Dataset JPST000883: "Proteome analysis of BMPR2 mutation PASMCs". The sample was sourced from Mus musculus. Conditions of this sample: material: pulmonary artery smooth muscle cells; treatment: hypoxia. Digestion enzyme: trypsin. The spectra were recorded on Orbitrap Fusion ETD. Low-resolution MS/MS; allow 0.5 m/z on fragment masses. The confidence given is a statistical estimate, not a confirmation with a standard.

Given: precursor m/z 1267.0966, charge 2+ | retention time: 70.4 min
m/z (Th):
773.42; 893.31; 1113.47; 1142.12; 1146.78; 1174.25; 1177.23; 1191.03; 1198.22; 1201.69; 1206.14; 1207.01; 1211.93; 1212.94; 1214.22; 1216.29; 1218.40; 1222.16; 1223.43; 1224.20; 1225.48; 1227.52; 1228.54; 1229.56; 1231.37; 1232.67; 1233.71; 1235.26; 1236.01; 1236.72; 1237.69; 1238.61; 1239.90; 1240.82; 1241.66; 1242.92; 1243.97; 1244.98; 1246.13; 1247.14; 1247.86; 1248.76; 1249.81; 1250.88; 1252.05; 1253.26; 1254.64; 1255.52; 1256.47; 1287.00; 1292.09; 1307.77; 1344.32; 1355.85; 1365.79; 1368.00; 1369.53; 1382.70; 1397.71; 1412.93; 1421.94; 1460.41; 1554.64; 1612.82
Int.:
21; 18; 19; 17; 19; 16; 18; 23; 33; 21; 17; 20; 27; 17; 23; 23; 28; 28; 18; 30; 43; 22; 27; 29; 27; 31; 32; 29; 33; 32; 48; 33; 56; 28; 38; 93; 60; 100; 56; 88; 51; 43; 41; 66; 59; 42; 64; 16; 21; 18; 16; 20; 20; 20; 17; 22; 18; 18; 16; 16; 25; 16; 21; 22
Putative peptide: TC[+57.0215]EVAAWC[+57.0215]PVENDAGVPTPAFLK as its M+1 isotope 20% / QSVNHQM[+15.9949]AQEDAQRLYQAGEGR as its M+1 isotope 15%
Peak labels for the leading candidate: 773.42 is y7, 1216.29 is y22 2+, 1229.56 is y12, 1554.64 is y15